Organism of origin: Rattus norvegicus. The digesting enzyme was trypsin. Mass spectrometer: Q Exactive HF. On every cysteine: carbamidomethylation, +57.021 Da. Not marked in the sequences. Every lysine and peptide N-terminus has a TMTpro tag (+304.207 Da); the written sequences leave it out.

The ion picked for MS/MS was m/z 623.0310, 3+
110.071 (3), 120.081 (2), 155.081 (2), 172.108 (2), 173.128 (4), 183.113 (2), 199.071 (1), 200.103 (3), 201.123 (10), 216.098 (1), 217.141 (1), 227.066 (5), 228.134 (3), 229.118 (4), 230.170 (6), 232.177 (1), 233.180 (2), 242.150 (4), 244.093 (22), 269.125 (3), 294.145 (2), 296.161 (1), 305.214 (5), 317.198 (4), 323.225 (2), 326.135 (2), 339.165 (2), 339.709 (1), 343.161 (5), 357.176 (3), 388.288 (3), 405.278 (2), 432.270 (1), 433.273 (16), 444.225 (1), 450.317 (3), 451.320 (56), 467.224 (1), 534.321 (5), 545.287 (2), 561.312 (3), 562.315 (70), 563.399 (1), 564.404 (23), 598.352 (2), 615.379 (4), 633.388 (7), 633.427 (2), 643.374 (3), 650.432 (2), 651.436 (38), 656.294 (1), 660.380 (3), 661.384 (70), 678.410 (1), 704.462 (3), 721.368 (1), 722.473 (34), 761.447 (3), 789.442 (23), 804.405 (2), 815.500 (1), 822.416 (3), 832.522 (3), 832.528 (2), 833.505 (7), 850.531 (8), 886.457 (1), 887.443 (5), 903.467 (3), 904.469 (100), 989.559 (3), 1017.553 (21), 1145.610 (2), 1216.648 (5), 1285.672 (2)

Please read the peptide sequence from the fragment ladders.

A neutral mass of 1866.071 Da follows from the precursor at m/z 623.0310 with charge 3+.

Start at 19.018 (water plus a proton) and follow the y series from the C-terminus:
y1 451.320: +432.302 = K(+304.21)
y2 564.404: +113.084 = L/I
y3 651.436: +87.032 = S
y4 722.473: +71.037 = A
y5 850.531: +128.058 = Q
MH+ - last y ion: 1016.55 = a stretch of undetermined residues

From the N-terminus, the b series, with one proton (1.007) as its origin:
b1 433.273: +432.266 = Q with the terminal +304.21
b2 562.315: +129.042 = E
b3 661.384: +99.069 = V
b4 789.442: +128.058 = Q
b5 904.469: +115.027 = D
b6 1017.553: +113.084 = L/I
b7 1145.610: +128.057 = Q
b8 1216.648: +71.038 = A
Spacing between the final b ion and MH+ minus water: 632.42 = a stretch of undetermined residues

The peptide in the match is QEVQDLQASLK, at 1866.071 Da by calculation. Note that the steps do not separate L from I.

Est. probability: 0.99
Marked peaks: 904.469 is b5 | 661.384 is b3 | 562.315 is b2 | 451.320 is y1 | 651.436 is y3 | 722.473 is y4 | 789.442 is b4 | 564.404 is y2 | 244.093 is int QD | 1017.553 is b6 | 433.273 is b1 | 201.123 is int SL | 850.531 is y5 | 833.505 is y5-NH3 | 633.388 is a3 | 343.161 is int VQD | 305.214 is cleaved tag | 887.443 is b5-NH3 | 1216.648 is b8 | 534.321 is a2 | 229.118 is int EV | 173.128 is int SL-CO | 242.150 is int LQ | 832.522 is y5-H2O | 200.103 is int QA | 357.176 is int EVQ | 704.462 is y4-H2O | 989.559 is a6 | 228.134 is int VQ | 761.447 is a4 | 643.374 is b3-H2O | 172.108 is int QA-CO | 183.113 is int SL-H2O | 633.427 is y3-H2O | 339.165 is int EVQ-H2O | 545.287 is b2-NH3 | 1145.610 is b7 | 1285.672 is b9-H2O | 405.278 is a1 | 886.457 is b5-H2O | 216.098 is int QD-CO